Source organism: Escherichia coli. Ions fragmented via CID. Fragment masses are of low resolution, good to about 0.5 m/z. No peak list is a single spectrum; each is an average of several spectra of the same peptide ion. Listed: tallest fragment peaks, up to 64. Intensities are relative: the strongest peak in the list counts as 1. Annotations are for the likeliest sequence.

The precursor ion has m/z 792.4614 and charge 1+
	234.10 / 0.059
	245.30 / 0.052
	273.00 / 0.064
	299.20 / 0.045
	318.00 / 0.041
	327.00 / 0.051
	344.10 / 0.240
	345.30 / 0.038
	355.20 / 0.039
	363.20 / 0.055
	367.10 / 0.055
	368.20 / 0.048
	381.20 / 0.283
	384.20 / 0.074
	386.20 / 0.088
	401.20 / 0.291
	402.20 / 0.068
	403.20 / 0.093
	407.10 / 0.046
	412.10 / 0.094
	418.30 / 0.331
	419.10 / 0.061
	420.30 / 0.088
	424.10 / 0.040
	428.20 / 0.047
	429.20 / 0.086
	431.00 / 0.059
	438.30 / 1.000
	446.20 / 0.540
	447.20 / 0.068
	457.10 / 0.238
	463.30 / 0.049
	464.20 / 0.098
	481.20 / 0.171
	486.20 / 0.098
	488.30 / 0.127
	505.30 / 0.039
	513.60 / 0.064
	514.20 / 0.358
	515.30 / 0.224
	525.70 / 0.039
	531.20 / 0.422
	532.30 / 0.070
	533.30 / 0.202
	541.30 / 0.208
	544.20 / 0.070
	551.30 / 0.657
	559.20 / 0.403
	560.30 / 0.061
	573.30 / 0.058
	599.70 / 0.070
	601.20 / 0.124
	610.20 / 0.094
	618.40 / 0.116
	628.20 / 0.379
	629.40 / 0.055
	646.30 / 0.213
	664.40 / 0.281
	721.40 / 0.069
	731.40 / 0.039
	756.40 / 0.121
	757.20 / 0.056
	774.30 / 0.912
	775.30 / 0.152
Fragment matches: 381.20 = y3; 438.30 = y4; 551.30 = y5; 664.40 = y6; 559.20 = b6; 646.30 = b7; 420.30 = y4-H2O; 533.30 = y5-H2O; 541.30 = b6-H2O; 628.20 = b7-H2O; 531.20 = a6; 618.40 = a7; 774.30 = parent-H2O; 560.30 = b6 M+1
Leading candidate: AGLIGFSK - confident
Calculated monoisotopic mass: 791.4541 Da; Share of listed intensity explained: 50%